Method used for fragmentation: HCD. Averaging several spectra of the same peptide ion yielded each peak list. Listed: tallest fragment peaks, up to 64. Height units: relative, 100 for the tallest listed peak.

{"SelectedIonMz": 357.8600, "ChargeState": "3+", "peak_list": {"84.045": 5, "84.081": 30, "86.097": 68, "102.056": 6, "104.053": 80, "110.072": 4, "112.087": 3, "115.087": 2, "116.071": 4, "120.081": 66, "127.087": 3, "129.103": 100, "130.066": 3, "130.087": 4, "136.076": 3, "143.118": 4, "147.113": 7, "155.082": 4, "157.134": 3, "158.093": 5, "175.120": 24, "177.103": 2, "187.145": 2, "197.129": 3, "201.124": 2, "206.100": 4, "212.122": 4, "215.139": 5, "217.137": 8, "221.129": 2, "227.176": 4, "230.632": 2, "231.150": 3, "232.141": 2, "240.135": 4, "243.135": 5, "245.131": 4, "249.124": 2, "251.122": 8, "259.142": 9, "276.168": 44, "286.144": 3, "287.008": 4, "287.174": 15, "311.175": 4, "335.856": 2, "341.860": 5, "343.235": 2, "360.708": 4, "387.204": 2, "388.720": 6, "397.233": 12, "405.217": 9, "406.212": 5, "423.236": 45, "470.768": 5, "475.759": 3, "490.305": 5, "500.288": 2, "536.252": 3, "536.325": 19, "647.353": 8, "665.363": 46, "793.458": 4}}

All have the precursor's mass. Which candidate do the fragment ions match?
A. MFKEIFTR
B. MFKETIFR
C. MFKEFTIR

Choose A, MFKEIFTR.

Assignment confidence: high, 99%
Interpreted peaks:
* 84.045 = immonium E-H2O
* 84.081 = immonium K-NH3
* 86.097 = immonium L/I
* 102.056 = immonium E
* 104.053 = immonium M
* 112.087 = immonium R-NH3
* 120.081 = immonium F
* 158.093 = y1-NH3+
* 175.120 = y1+
* 212.122 = y3++
* 215.139 = internal EI-CO
* 221.129 = internal FT-CO
* 243.135 = internal EI
* 249.124 = internal FT
* 251.122 = a2+
* 259.142 = y2-NH3+
* 276.168 = y2+
* 387.204 = internal FKE-H2O
* 388.720 = y6-NH3++
* 397.233 = y6++
* 405.217 = internal FKE
* 406.212 = y3-NH3+
* 423.236 = y3+
* 470.768 = y7++
* 536.252 = b4+
* 536.325 = y4+
* 647.353 = y5-H2O+
* 665.363 = y5+
* 793.458 = y6+